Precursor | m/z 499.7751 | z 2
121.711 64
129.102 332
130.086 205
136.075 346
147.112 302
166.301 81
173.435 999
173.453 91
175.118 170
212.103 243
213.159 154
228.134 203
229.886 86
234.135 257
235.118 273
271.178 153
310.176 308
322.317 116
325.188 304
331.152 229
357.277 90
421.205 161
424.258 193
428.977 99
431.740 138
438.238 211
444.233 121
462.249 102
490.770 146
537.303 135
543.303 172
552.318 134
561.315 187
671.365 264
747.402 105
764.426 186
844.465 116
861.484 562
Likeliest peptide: HPNIVQYK, 99%
Mods: none | Molecular formula: C46H71N13O12 | Calculated monoisotopic mass: 997.5345 Da | Mass error: +1.1 ppm | Share of listed intensity explained: 71% | From protein: Serine/threonine-protein kinase Nek1 (Nek1, P51954) | Protein positions: 60-67 | Order not shown by the fragments: N3-I4
Ions assigned:
121.711 64 n/a
129.102 332 y_1-H2O
130.086 205 y_1-NH3
136.075 346 imm Y
147.112 302 y_1
166.301 81 n/a
173.435 999 n/a
173.453 91 n/a
175.118 170 n/a
212.103 243 internal PN
213.159 154 internal IV
228.134 203 internal NI
229.886 86 n/a
234.135 257 n/a
235.118 273 b_2
271.178 153 n/a
310.176 308 y_2
322.317 116 n/a
325.188 304 internal PNI
331.152 229 b_3-H2O
357.277 90 n/a
421.205 161 y_3-NH3
424.258 193 internal PNIV
428.977 99 n/a
431.740 138 n/a
438.238 211 y_3
444.233 121 b_4-H2O
462.249 102 b_4
490.770 146 precursor-H2O^2+
537.303 135 y_4
543.303 172 b_5-H2O
552.318 134 internal PNIVQ
561.315 187 b_5
671.365 264 b_6-H2O
747.402 105 y_6-NH3
764.426 186 y_6
844.465 116 y_7-NH3
861.484 562 y_7

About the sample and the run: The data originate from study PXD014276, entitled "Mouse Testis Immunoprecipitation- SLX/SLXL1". The sample was sourced from Mus musculus. Experimental condition: material: testis lysate; treatment: SLX/SLXL1 antibody immunoprecipitation. Enzymatic digestion was performed using trypsin. Dissociation method: HCD.